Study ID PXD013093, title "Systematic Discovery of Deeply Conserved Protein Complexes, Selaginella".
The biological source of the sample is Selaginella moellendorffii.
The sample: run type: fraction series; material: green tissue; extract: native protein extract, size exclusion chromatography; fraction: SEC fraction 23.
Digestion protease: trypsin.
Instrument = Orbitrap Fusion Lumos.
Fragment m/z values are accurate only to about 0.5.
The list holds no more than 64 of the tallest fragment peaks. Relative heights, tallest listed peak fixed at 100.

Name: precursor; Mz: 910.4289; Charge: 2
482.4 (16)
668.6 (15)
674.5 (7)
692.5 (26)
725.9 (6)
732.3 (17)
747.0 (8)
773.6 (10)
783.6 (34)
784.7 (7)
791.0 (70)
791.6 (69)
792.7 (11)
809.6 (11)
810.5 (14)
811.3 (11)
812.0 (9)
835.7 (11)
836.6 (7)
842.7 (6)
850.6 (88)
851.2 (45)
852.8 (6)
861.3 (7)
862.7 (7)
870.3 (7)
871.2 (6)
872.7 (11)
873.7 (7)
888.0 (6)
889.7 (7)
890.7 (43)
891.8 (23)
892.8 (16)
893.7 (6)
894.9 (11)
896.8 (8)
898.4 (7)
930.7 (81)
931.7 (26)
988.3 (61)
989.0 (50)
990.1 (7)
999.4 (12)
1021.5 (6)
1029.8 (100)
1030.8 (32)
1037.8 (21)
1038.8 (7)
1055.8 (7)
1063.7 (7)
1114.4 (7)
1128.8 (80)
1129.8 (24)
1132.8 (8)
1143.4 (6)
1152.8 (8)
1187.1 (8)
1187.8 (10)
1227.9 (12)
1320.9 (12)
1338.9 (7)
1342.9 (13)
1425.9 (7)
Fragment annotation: y9 (1029.8), y8 (930.7), y10 (1128.8), b7 (791.6), b8 (890.7), y7 (783.6), y9 isotope (1030.8), b6 (692.5), y8 isotope (931.7), y10 isotope (1129.8), b8 isotope (891.8), b9 (1037.8), y4 (482.4), y6 (668.6), y12 (1342.9), y11 (1227.9), b12-H2O (1320.9), b7 isotope (792.7), b8-H2O (872.7), y14 2+ (809.6), b7-H2O (773.6), b10 (1152.8), b13 (1425.9), b9 isotope (1038.8), b6-H2O (674.5), b12 (1338.9), y7 isotope (784.7), a8 (862.7)
Proposed peptide: SDFQDVVVFDSVSYGR
Estimated probability: 99%
Close rivals: none found
Share of listed intensity explained: 55%
Backbone bonds with an ion: 10 of 15
Observed mass: 1818.843 Da